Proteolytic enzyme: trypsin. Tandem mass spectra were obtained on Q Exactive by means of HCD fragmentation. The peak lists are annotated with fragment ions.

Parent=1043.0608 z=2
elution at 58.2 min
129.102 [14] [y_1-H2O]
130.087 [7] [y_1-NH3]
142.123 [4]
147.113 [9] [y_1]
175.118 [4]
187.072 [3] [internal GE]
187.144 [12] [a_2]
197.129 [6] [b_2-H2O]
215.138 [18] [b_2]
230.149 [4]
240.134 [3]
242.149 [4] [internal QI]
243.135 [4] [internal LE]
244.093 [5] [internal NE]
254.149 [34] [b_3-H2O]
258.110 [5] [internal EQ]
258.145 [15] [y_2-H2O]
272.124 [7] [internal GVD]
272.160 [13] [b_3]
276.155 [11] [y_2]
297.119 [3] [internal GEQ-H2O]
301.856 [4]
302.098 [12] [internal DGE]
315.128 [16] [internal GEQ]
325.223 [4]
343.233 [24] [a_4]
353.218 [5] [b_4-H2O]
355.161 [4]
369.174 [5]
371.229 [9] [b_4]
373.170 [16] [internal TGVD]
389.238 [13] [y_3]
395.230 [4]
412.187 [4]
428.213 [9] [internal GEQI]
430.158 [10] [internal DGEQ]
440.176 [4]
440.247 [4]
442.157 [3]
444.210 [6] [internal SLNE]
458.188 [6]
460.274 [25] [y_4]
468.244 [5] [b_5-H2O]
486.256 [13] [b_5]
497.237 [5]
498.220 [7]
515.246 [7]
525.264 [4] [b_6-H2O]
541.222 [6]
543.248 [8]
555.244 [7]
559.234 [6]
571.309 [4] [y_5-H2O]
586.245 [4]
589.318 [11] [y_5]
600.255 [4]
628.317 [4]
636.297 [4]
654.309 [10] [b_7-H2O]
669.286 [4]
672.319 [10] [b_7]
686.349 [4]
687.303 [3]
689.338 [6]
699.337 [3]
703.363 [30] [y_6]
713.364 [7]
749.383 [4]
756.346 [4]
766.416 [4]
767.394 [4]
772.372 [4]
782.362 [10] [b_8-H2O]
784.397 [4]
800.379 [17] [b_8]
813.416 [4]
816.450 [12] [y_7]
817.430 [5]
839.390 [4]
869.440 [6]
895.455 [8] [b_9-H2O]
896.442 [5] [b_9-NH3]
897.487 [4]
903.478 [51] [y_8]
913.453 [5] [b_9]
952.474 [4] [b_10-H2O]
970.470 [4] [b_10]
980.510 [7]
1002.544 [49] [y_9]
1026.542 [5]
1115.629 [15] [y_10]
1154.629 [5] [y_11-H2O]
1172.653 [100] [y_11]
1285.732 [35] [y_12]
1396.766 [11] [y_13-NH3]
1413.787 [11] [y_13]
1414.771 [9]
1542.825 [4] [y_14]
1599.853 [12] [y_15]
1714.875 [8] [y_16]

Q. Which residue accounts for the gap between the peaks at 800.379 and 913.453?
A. Here the gap is 113.074, a match for leucine or isoleucine (L/I) with its residue mass of 113.084.

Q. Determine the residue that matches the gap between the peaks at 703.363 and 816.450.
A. A gap of 113.087 fits leucine or isoleucine (L/I), residue mass 113.084.

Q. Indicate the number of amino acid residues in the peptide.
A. Residue count: 20.

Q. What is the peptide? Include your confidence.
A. LTGVDGEQIGIVSLNEALEK
P(correct): 0.99